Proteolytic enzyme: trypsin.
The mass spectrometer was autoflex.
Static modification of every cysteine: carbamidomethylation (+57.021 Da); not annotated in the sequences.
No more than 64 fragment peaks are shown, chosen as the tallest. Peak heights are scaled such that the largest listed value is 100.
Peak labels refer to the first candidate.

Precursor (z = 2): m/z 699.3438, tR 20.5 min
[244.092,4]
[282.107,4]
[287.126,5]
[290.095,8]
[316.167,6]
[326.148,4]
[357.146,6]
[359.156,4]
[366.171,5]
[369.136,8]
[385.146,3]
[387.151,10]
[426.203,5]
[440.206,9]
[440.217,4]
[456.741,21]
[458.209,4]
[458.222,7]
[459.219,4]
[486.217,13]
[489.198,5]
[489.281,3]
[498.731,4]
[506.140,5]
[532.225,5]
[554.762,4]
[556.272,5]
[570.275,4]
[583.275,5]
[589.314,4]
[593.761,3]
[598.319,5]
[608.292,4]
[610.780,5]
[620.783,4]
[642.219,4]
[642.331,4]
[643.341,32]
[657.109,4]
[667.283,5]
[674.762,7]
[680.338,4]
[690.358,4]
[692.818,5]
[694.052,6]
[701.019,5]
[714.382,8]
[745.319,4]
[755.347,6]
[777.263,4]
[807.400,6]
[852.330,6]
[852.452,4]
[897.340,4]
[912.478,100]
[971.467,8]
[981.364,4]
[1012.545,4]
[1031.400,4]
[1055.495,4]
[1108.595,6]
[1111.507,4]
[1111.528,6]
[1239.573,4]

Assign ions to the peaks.
- y7, 643.341
- y8, 714.382
- y10, 912.478
- y10++, 456.741
- y12, 1108.595
- y13++, 598.319
- b3, 290.095
- b4, 387.151
- b5, 486.217
- b6, 583.275
- b8, 755.347
- y13-H2O++, 589.314
- b4-H2O, 369.136
- a4, 359.156
- a5, 458.222

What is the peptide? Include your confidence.
SDSPVPTAPTSGGPK - 99%

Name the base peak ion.
Assignment for m/z 912.478: y10, i.e. the last 10 residues (PTAPTSGGPK), charge 1+.

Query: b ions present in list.
b3, b4, b5, b6 and b8.